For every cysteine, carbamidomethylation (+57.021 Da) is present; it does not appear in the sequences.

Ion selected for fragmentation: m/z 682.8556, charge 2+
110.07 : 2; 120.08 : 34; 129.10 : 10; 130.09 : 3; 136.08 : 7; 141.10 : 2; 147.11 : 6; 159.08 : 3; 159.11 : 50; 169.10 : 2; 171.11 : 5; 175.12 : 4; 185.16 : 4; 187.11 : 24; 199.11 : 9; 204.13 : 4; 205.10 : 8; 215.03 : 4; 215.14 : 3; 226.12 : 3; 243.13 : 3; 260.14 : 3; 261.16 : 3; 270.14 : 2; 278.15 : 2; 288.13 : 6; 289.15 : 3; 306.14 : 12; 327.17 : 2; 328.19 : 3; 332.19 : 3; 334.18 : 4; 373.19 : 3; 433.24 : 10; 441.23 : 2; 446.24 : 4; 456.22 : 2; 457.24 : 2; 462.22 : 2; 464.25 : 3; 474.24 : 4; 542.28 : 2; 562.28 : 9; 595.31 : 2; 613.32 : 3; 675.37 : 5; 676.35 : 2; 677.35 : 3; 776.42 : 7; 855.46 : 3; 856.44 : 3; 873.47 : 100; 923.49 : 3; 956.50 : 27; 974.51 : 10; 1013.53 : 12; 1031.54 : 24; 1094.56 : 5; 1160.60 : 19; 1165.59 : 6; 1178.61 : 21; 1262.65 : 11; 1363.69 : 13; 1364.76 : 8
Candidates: {"SVFGTPTLETANK": "99%"}
Modified residues: none
Molecular formula: C60H97N15O21
Monoisotopic mass: 1363.6983 Da
Precursor error: -1.2 ppm
Backbone bonds with an ion: 11 of 12
Protein match: E3 SUMO-protein ligase RanBP2 (RANBP2, P49792)
Order taken from the database: S1-V2
Peak identities:
110.07 : 2 [n/a]; 120.08 : 34 [Imm-F]; 129.10 : 10 [y1-H2O]; 130.09 : 3 [y1-NH3]; 136.08 : 7 [n/a]; 141.10 : 2 [n/a]; 147.11 : 6 [y1]; 159.08 : 3 [internal GT]; 159.11 : 50 [a2]; 169.10 : 2 [b2-H2O]; 171.11 : 5 [internal TP-CO]; 175.12 : 4 [n/a]; 185.16 : 4 [n/a]; 187.11 : 24 [b2]; 199.11 : 9 [internal TP]; 204.13 : 4 [n/a]; 205.10 : 8 [internal FG]; 215.03 : 4 [n/a]; 215.14 : 3 [internal TL]; 226.12 : 3 [n/a]; 243.13 : 3 [internal LE]; 260.14 : 3 [n/a]; 261.16 : 3 [y2]; 270.14 : 2 [n/a]; 278.15 : 2 [n/a]; 288.13 : 6 [internal FGT-H2O]; 289.15 : 3 [n/a]; 306.14 : 12 [internal FGT]; 327.17 : 2 [n/a]; 328.19 : 3 [n/a]; 332.19 : 3 [y3]; 334.18 : 4 [b3]; 373.19 : 3 [b4-H2O]; 433.24 : 10 [y4]; 441.23 : 2 [internal PTLE]; 446.24 : 4 [n/a]; 456.22 : 2 [n/a]; 457.24 : 2 [n/a]; 462.22 : 2 [n/a]; 464.25 : 3 [n/a]; 474.24 : 4 [b5-H2O]; 542.28 : 2 [internal PTLET]; 562.28 : 9 [y5]; 595.31 : 2 [n/a]; 613.32 : 3 [internal PTLETA]; 675.37 : 5 [y6]; 676.35 : 2 [n/a]; 677.35 : 3 [n/a]; 776.42 : 7 [y7]; 855.46 : 3 [y8-H2O]; 856.44 : 3 [y8-NH3]; 873.47 : 100 [y8]; 923.49 : 3 [n/a]; 956.50 : 27 [y9-H2O]; 974.51 : 10 [y9]; 1013.53 : 12 [y10-H2O]; 1031.54 : 24 [y10]; 1094.56 : 5 [n/a]; 1160.60 : 19 [y11-H2O]; 1165.59 : 6 [n/a]; 1178.61 : 21 [y11]; 1262.65 : 11 [n/a]; 1363.69 : 13 [n/a]; 1364.76 : 8 [n/a]

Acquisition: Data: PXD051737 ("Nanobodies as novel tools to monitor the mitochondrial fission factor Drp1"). Material from Homo sapiens was analysed. Experimental condition: strain: HEK293; material: cell lysate pull-down (bound fraction); extract: nanotrap immunoprecipitation. The proteins underwent trypsin digestion. Acquired on Q Exactive HF. Peaks come from MaxQuant's processed lists, in which most multiply charged fragments are given as 1+.